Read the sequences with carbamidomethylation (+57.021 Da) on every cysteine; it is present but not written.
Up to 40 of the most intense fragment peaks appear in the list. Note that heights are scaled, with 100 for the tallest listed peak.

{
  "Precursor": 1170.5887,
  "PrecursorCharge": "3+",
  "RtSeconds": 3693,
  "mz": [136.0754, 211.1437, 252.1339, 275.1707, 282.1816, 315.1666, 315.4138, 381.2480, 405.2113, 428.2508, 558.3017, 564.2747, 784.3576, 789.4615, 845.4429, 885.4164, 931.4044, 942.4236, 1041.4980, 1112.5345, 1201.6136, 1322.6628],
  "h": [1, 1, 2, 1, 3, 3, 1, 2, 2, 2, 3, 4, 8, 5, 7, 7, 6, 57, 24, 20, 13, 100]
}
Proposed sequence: LSNIFLTSDISNLPATYSSYPLAVGTGYW(+31.99)AQK (confidence 0.40)
Neutral mass: 3508.744 Da
Labelled peaks: 136.0754 immonium Y | 211.1437 int(LP) | 275.1707 y2 | 282.1816 int(LPA) | 315.1666 b3 | 381.2480 int(PLAV) | 428.2508 b4 | 558.3017 b5-17 | 564.2747 y4 | 784.3576 y6 | 789.4615 b7 | 885.4164 y7 | 942.4236 y8 | 1041.4980 y9 | 1112.5345 y10 | 1322.6628 y12

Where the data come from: The analysed material came from Polytomella sp. SAG 198.80. Conditions of this sample: strain: SAG 198.80; material: cells; medium: HBP medium with butyrate (1 gC/L); time: exponential growth phase. The proteins had been digested by trypsin. These spectra were measured on Q Exactive HF.